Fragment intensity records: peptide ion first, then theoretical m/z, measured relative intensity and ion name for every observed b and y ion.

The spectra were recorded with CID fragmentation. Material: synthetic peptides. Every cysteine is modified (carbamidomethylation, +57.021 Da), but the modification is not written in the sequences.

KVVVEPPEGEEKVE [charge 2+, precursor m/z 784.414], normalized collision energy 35
m=228.17 i=0.006 (b2)
m=247.13 i=0.009 (y2)
m=327.24 i=0.036 (b3)
m=375.22 i=0.020 (y3)
m=375.23 i=0.020 (b7++)
m=410.19 i=0.019 (y7++)
m=426.31 i=0.070 (b4)
m=458.72 i=0.002 (y8++)
m=468.26 i=0.002 (b9++)
m=504.27 i=0.033 (y4)
m=507.24 i=0.030 (y9++)
m=555.35 i=0.404 (b5)
m=571.76 i=0.003 (y10++)
m=597.31 i=0.024 (b11++)
m=621.30 i=0.006 (y11++)
m=633.31 i=0.007 (y5)
m=652.40 i=0.034 (b6)
m=661.35 i=0.046 (b12++)
m=670.83 i=0.016 (y12++)
m=690.33 i=0.056 (y6)
m=710.89 i=0.429 (b13++)
m=720.37 i=0.017 (y13++)
m=749.46 i=0.017 (b7)
m=819.37 i=0.007 (y7)
m=878.50 i=0.068 (b8)
m=916.43 i=0.041 (y8)
m=935.52 i=0.012 (b9)
m=1013.48 i=1.000 (y9)
m=1064.56 i=0.087 (b10)
m=1142.52 i=0.132 (y10)
m=1193.60 i=0.141 (b11)
m=1241.59 i=0.107 (y11)
m=1321.70 i=0.047 (b12)
m=1340.66 i=0.120 (y12)
m=1420.77 i=0.001 (b13)
m=1439.73 i=0.044 (y13)

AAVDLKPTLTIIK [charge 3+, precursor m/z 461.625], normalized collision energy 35
m=143.08 i=0.201 (b2)
m=147.11 i=0.004 (y1)
m=187.14 i=0.005 (y3++)
m=237.67 i=0.012 (y4++)
m=242.15 i=0.141 (b3)
m=260.20 i=0.010 (y2)
m=294.21 i=0.006 (y5++)
m=299.68 i=0.045 (b6++)
m=348.21 i=0.006 (b7++)
m=357.18 i=0.111 (b4)
m=373.28 i=0.015 (y3)
m=393.26 i=0.131 (y7++)
m=455.27 i=0.008 (b9++)
m=470.26 i=0.047 (b5)
m=474.33 i=0.045 (y4)
m=505.80 i=0.013 (b10++)
m=513.85 i=0.316 (y9++)
m=562.34 i=0.072 (b11++)
m=571.36 i=1.000 (y10++)
m=587.41 i=0.010 (y5)
m=598.36 i=0.029 (b6)
m=656.42 i=0.182 (y12++)
m=688.46 i=0.008 (y6)
m=695.41 i=0.001 (b7)
m=785.51 i=0.133 (y7)
m=796.46 i=0.007 (b8)
m=909.54 i=0.005 (b9)
m=913.61 i=0.002 (y8)
m=1010.59 i=0.002 (b10)
m=1026.69 i=0.001 (y9)
m=1123.67 i=0.001 (b11)

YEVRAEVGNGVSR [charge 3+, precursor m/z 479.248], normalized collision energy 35
m=175.12 i=0.014 (y1)
m=181.11 i=0.004 (y3++)
m=209.62 i=0.009 (y4++)
m=262.15 i=0.129 (y2)
m=266.65 i=0.053 (y5++)
m=274.64 i=0.008 (b4++)
m=293.11 i=0.229 (b2)
m=295.16 i=0.014 (y6++)
m=310.16 i=0.009 (b5++)
m=344.69 i=0.048 (y7++)
m=361.22 i=0.093 (y3)
m=374.68 i=0.149 (b6++)
m=392.18 i=0.025 (b3)
m=418.24 i=0.206 (y4)
m=424.22 i=0.246 (b7++)
m=444.73 i=0.010 (y9++)
m=452.73 i=0.128 (b8++)
m=509.75 i=0.056 (b9++)
m=522.78 i=0.079 (y10++)
m=532.28 i=0.145 (y5)
m=538.26 i=0.062 (b10++)
m=548.28 i=0.020 (b4)
m=572.32 i=1.000 (y11++)
m=587.80 i=0.029 (b11++)
m=589.31 i=0.251 (y6)
m=619.32 i=0.034 (b5)
m=631.31 i=0.007 (b12++)
m=636.84 i=0.159 (y12++)
m=688.37 i=0.063 (y7)
m=748.36 i=0.178 (b6)
m=817.42 i=0.003 (y8)
m=847.43 i=0.075 (b7)
m=888.45 i=0.004 (y9)
m=904.45 i=0.051 (b8)
m=1018.50 i=0.001 (b9)
m=1075.52 i=0.009 (b10)
m=1143.62 i=0.001 (y11)

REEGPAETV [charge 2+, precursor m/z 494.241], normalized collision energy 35
m=219.13 i=0.286 (y2)
m=285.14 i=0.003 (b5++)
m=286.15 i=0.022 (b2)
m=320.66 i=0.007 (b6++)
m=348.18 i=0.059 (y3)
m=385.18 i=0.078 (b7++)
m=415.19 i=0.035 (b3)
m=419.21 i=0.006 (y4)
m=435.70 i=1.000 (b8++)
m=472.22 i=0.048 (b4)
m=516.27 i=0.016 (y5)
m=569.27 i=0.007 (b5)
m=573.29 i=0.024 (y6)
m=640.30 i=0.149 (b6)
m=702.33 i=0.019 (y7)
m=769.35 i=0.585 (b7)
m=831.37 i=0.001 (y8)
m=870.40 i=0.155 (b8)

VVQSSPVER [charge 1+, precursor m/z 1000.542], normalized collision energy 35
m=304.16 i=0.055 (y2)
m=327.20 i=0.114 (b3)
m=403.23 i=0.037 (y3)
m=414.23 i=0.047 (b4)
m=500.28 i=1.000 (y4)
m=501.27 i=0.090 (b5)
m=587.31 i=0.527 (y5)
m=598.32 i=0.064 (b6)
m=674.35 i=0.492 (y6)
m=697.39 i=0.083 (b7)
m=802.41 i=0.189 (y7)
m=826.43 i=0.704 (b8)
m=901.47 i=0.126 (y8)

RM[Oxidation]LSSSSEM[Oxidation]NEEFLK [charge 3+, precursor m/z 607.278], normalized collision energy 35
m=204.14 i=0.006 (y3++)
m=209.12 i=0.002 (b3++)
m=260.20 i=0.082 (y2)
m=296.15 i=0.004 (b5++)
m=304.14 i=0.008 (b2)
m=333.18 i=0.014 (y5++)
m=339.67 i=0.006 (b6++)
m=383.18 i=0.016 (b7++)
m=390.20 i=0.026 (y6++)
m=407.27 i=0.143 (y3)
m=417.23 i=0.020 (b3)
m=447.70 i=0.086 (b8++)
m=463.72 i=0.185 (y7++)
m=504.26 i=0.070 (b4)
m=521.22 i=0.220 (b9++)
m=528.24 i=0.137 (y8++)
m=536.31 i=0.162 (y4)
m=571.76 i=0.172 (y9++)
m=578.24 i=0.135 (b10++)
m=591.29 i=0.121 (b5)
m=615.27 i=0.008 (y10++)
m=642.76 i=0.208 (b11++)
m=665.35 i=0.088 (y5)
m=678.32 i=0.112 (b6)
m=702.30 i=0.021 (y12++)
m=707.28 i=0.230 (b12++)
m=765.36 i=0.089 (b7)
m=779.39 i=0.214 (y6)
m=780.82 i=0.214 (b13++)
m=832.36 i=0.006 (y14++)
m=837.36 i=1.000 (b14++)
m=894.40 i=0.084 (b8)
m=926.43 i=0.193 (y7)
m=1041.43 i=0.017 (b9)
m=1055.47 i=0.035 (y8)
m=1142.50 i=0.008 (y9)
m=1155.48 i=0.002 (b10)
m=1284.52 i=0.001 (b11)
m=1316.57 i=0.001 (y11)
m=1560.63 i=0.002 (b13)

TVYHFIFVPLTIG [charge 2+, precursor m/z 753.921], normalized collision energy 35
m=290.17 i=0.020 (y3)
m=364.19 i=0.001 (b3)
m=381.20 i=0.009 (b6++)
m=403.26 i=0.005 (y4)
m=500.31 i=0.786 (y5)
m=501.25 i=0.276 (b4)
m=552.80 i=0.026 (b9++)
m=572.33 i=0.010 (y10++)
m=599.38 i=0.066 (y6)
m=609.34 i=0.025 (b10++)
m=648.31 i=0.022 (b5)
m=653.86 i=0.029 (y11++)
m=659.86 i=0.222 (b11++)
m=703.40 i=0.023 (y12++)
m=716.41 i=0.248 (b12++)
m=746.44 i=0.001 (y7)
m=761.40 i=0.021 (b6)
m=859.53 i=0.008 (y8)
m=908.47 i=0.078 (b7)
m=1006.60 i=0.017 (y9)
m=1007.53 i=1.000 (b8)
m=1104.59 i=0.012 (b9)
m=1143.66 i=0.001 (y10)
m=1217.67 i=0.049 (b10)
m=1306.72 i=0.002 (y11)
m=1318.72 i=0.038 (b11)

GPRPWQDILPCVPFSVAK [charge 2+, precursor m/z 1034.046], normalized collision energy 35
m=311.18 i=0.021 (b3)
m=317.22 i=0.011 (y3)
m=404.25 i=0.051 (y4)
m=408.24 i=0.003 (b4)
m=532.29 i=0.009 (b9++)
m=551.32 i=0.016 (y5)
m=559.31 i=0.015 (y10++)
m=594.31 i=0.013 (b5)
m=615.85 i=0.013 (y11++)
m=648.37 i=0.560 (y6)
m=660.83 i=0.020 (b11++)
m=673.36 i=0.006 (y12++)
m=710.36 i=0.050 (b12++)
m=722.37 i=0.046 (b6)
m=737.39 i=0.008 (y13++)
m=747.44 i=0.074 (y7)
m=830.43 i=0.019 (y14++)
m=832.42 i=0.022 (b14++)
m=837.40 i=0.476 (b7)
m=878.96 i=0.033 (y15++)
m=907.47 i=0.046 (y8)
m=950.48 i=0.197 (b8)
m=960.99 i=0.050 (b17++)
m=1004.52 i=0.815 (y9)
m=1005.54 i=0.592 (y17++)
m=1063.57 i=1.000 (b9)
m=1117.61 i=0.163 (y10)
m=1160.62 i=0.036 (b10)
m=1230.69 i=0.310 (y11)
m=1320.65 i=0.052 (b11)
m=1345.72 i=0.053 (y12)
m=1419.72 i=0.644 (b12)
m=1473.78 i=0.014 (y13)
m=1516.77 i=0.011 (b13)
m=1659.86 i=0.006 (y14)
m=1663.84 i=0.061 (b14)
m=1750.87 i=0.017 (b15)
m=1756.91 i=0.060 (y15)
m=1849.94 i=0.047 (b16)
m=1913.01 i=0.001 (y16)
m=1920.98 i=0.010 (b17)

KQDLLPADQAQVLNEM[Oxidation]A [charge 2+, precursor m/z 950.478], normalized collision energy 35
m=366.13 i=0.025 (y3)
m=372.19 i=0.031 (b3)
m=441.24 i=0.005 (b8++)
m=480.18 i=0.074 (y4)
m=485.27 i=0.075 (b4)
m=505.27 i=0.002 (b9++)
m=540.79 i=0.003 (b10++)
m=593.26 i=0.126 (y5)
m=598.36 i=0.782 (b5)
m=654.35 i=0.008 (b12++)
m=692.33 i=0.081 (y6)
m=695.41 i=0.028 (b6)
m=766.45 i=0.094 (b7)
m=820.39 i=0.098 (y7)
m=832.44 i=0.053 (b15++)
m=881.47 i=0.138 (b8)
m=891.42 i=0.065 (y8)
m=905.95 i=0.198 (b16++)
m=1009.53 i=0.071 (b9)
m=1019.48 i=0.081 (y9)
m=1080.57 i=0.099 (b10)
m=1134.51 i=0.047 (y10)
m=1205.55 i=0.022 (y11)
m=1208.63 i=0.129 (b11)
m=1302.60 i=1.000 (y12)
m=1307.70 i=0.218 (b12)
m=1415.68 i=0.089 (y13)
m=1420.78 i=0.238 (b13)
m=1528.77 i=0.022 (y14)
m=1534.82 i=0.068 (b14)
m=1643.79 i=0.008 (y15)
m=1663.86 i=0.041 (b15)

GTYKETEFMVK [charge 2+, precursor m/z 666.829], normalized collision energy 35
m=246.18 i=0.099 (y2)
m=290.14 i=0.001 (b5++)
m=322.14 i=0.018 (b3)
m=327.17 i=0.021 (y5++)
m=377.22 i=0.108 (y3)
m=405.19 i=0.022 (b7++)
m=442.22 i=0.011 (y7++)
m=450.23 i=0.053 (b4)
m=478.72 i=0.017 (b8++)
m=506.26 i=0.317 (y8++)
m=524.29 i=0.433 (y4)
m=544.24 i=0.054 (b9++)
m=579.28 i=0.228 (b5)
m=587.79 i=0.624 (y9++)
m=593.78 i=0.046 (b10++)
m=638.32 i=0.230 (y10++)
m=653.33 i=0.108 (y5)
m=680.33 i=0.031 (b6)
m=754.38 i=0.499 (y6)
m=809.37 i=0.225 (b7)
m=883.42 i=1.000 (y7)
m=956.44 i=0.167 (b8)
m=1011.52 i=0.314 (y8)
m=1087.48 i=0.236 (b9)
m=1174.58 i=0.077 (y9)
m=1186.54 i=0.273 (b10)

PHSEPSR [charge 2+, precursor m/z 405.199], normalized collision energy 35
m=175.12 i=0.176 (y1)
m=226.10 i=0.007 (b4++)
m=235.12 i=0.920 (b2)
m=262.15 i=0.028 (y2)
m=288.14 i=0.019 (y5++)
m=318.14 i=0.102 (b6++)
m=322.15 i=0.068 (b3)
m=356.67 i=0.940 (y6++)
m=359.20 i=0.321 (y3)
m=451.19 i=0.125 (b4)
m=488.25 i=0.088 (y4)
m=548.25 i=0.035 (b5)
m=575.28 i=1.000 (y5)
m=635.28 i=0.058 (b6)
m=712.34 i=0.046 (y6)

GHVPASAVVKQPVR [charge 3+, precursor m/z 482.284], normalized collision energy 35
m=147.58 i=0.002 (b3++)
m=175.12 i=0.021 (y1)
m=186.12 i=0.002 (y3++)
m=195.09 i=0.300 (b2)
m=196.11 i=0.022 (b4++)
m=231.63 i=0.002 (b5++)
m=250.15 i=0.002 (y4++)
m=274.19 i=0.002 (y2)
m=275.14 i=0.002 (b6++)
m=294.16 i=0.308 (b3)
m=310.66 i=0.008 (b7++)
m=314.20 i=0.014 (y5++)
m=360.20 i=0.015 (b8++)
m=363.73 i=0.018 (y6++)
m=371.24 i=0.057 (y3)
m=391.21 i=0.003 (b4)
m=409.73 i=0.008 (b9++)
m=413.27 i=0.006 (y7++)
m=448.79 i=0.009 (y8++)
m=462.25 i=0.006 (b5)
m=473.78 i=0.031 (b10++)
m=492.30 i=0.028 (y9++)
m=499.30 i=0.100 (y4)
m=527.82 i=0.017 (y10++)
m=537.81 i=0.007 (b11++)
m=549.28 i=0.003 (b6)
m=576.35 i=1.000 (y11++)
m=586.33 i=0.006 (b12++)
m=620.32 i=0.027 (b7)
m=627.39 i=0.089 (y5)
m=635.87 i=0.020 (b13++)
m=694.41 i=0.005 (y13++)
m=719.38 i=0.043 (b8)
m=726.46 i=0.051 (y6)
m=818.45 i=0.038 (b9)
m=825.53 i=0.016 (y7)
m=896.57 i=0.004 (y8)
m=946.55 i=0.011 (b10)
m=983.60 i=0.004 (y9)
m=1054.64 i=0.003 (y10)
m=1074.61 i=0.001 (b11)
m=1151.69 i=0.001 (y11)
m=1171.66 i=0.001 (b12)

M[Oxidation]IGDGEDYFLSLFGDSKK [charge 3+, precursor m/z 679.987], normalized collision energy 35
m=261.13 i=0.033 (b2)
m=275.21 i=0.001 (y2)
m=318.15 i=0.008 (b3)
m=341.18 i=0.001 (y6++)
m=362.24 i=0.005 (y3)
m=397.72 i=0.003 (y7++)
m=433.18 i=0.010 (b4)
m=441.24 i=0.006 (y8++)
m=477.27 i=0.003 (y4)
m=490.20 i=0.001 (b5)
m=497.78 i=0.004 (y9++)
m=534.29 i=0.011 (y5)
m=571.32 i=0.016 (y10++)
m=619.24 i=0.003 (b6)
m=652.85 i=0.061 (y11++)
m=681.36 i=0.002 (y6)
m=710.36 i=0.057 (y12++)
m=734.27 i=0.005 (b7)
m=774.88 i=0.019 (y13++)
m=794.44 i=0.006 (y7)
m=803.39 i=0.111 (y14++)
m=881.47 i=0.027 (y8)
m=889.42 i=1.000 (y16++)
m=897.33 i=0.008 (b8)
m=946.42 i=0.053 (b17++)
m=994.56 i=0.006 (y9)
m=1044.40 i=0.007 (b9)
m=1141.63 i=0.002 (y10)
m=1157.48 i=0.003 (b10)
m=1244.51 i=0.002 (b11)
m=1304.69 i=0.002 (y11)
m=1357.60 i=0.002 (b12)
m=1763.75 i=0.001 (b16)